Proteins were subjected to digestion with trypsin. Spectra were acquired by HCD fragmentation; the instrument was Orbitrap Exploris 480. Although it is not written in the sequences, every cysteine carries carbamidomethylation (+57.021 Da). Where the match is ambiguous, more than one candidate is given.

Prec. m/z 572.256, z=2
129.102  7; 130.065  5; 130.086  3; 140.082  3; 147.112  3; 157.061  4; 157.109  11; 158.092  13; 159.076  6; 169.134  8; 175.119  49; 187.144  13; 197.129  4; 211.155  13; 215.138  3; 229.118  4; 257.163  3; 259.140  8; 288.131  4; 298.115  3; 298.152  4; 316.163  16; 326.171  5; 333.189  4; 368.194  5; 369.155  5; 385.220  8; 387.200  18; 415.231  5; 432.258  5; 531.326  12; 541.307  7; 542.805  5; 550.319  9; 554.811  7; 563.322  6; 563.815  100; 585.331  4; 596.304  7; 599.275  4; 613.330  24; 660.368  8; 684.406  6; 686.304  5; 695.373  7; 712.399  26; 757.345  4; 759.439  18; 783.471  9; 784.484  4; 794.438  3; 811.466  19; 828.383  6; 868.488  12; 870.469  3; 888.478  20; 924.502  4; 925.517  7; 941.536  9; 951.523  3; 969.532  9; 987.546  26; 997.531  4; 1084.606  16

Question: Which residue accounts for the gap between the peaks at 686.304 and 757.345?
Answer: Observed 71.041, residue mass 71.037, matched to alanine (A).

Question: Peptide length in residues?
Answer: The peptide has 10 residues.

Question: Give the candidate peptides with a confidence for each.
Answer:
1. EWAASPDPDR: high, 99%

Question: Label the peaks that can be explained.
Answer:
- y1-H2O, 157.109
- y1-NH3, 158.092
- y1, 175.119
- a2, 288.131
- b2-H2O, 298.115
- b3-H2O, 369.155
- y3, 387.200
- y5, 599.275
- y6, 686.304
- y7, 757.345
- y8, 828.383

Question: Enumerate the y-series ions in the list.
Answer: y1, y3, y5, y6, y7 and y8.

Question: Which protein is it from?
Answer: DUF4365 domain-containing protein (Rmet_2162, Q1LLD5), residues 238 to 247.